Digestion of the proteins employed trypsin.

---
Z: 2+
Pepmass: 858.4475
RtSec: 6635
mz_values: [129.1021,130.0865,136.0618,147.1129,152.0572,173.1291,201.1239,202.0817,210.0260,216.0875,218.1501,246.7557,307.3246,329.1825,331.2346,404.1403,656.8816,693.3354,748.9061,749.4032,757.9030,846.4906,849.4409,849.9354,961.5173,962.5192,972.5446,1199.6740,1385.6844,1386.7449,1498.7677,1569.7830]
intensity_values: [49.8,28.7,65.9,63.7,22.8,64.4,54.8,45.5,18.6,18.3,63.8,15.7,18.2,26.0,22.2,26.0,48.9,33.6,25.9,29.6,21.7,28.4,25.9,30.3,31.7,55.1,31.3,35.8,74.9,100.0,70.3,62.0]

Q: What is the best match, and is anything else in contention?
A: {"SNSDLNIERINELAK": "99%"}

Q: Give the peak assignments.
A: 129.1021 is y1-H2O; 130.0865 is y1-NH3; 147.1129 is y1; 201.1239 is y2-NH3; 202.0817 is b2; 218.1501 is y2; 331.2346 is y3; 404.1403 is b4; 656.8816 is y11++; 693.3354 is b12++; 748.9061 is y13-H2O++; 749.4032 is y13-NH3++; 849.4409 is precursor-H2O++; 849.9354 is precursor-NH3++; 972.5446 is y8; 1199.6740 is y10; 1569.7830 is b14

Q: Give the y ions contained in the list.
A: y1, y2, y3, y8, y10 and y11.

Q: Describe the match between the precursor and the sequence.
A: The calculated m/z equals 858.4498; accordingly, the error equals -2.6 ppm.

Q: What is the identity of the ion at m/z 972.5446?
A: The signal at m/z 972.5446 corresponds to y8, namely the last 8 residues (ERINELAK), charge 1+.

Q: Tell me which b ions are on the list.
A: b2, b4, b12 and b14.